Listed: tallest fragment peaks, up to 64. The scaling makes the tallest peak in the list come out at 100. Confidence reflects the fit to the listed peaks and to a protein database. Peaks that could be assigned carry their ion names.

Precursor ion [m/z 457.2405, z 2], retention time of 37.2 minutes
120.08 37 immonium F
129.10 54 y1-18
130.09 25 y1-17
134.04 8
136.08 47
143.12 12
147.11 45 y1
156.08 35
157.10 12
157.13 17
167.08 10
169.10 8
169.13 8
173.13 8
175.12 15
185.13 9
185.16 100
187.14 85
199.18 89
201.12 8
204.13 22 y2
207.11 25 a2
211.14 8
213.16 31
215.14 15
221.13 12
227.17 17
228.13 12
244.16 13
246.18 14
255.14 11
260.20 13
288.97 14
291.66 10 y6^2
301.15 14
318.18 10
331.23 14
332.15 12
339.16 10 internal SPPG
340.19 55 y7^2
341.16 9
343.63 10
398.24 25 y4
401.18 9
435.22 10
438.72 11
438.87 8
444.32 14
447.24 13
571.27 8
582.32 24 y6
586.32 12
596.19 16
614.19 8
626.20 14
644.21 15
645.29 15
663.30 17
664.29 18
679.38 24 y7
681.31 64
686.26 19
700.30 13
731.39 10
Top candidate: FSPPSPPGK (0.98)
Modifications: none | Calculated mass: 912.4705 Da | Error: -4.5 ppm | Share of listed intensity explained: 26% | Organism: Mus musculus | Order not fixed by the main ion series: F1-S2, P4-S5

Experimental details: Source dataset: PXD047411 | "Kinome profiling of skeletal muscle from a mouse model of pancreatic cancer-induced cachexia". Species of origin: Mus musculus. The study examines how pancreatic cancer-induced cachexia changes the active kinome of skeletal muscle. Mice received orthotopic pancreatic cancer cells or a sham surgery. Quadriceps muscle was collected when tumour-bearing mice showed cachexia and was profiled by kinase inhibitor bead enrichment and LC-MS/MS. Conditions of this sample: strain: C57BL/6J; material: quadriceps muscle; extract: multiplexed kinase inhibitor bead enrichment. The proteins were cleaved with trypsin. Data were collected with HCD fragmentation on Q Exactive HF.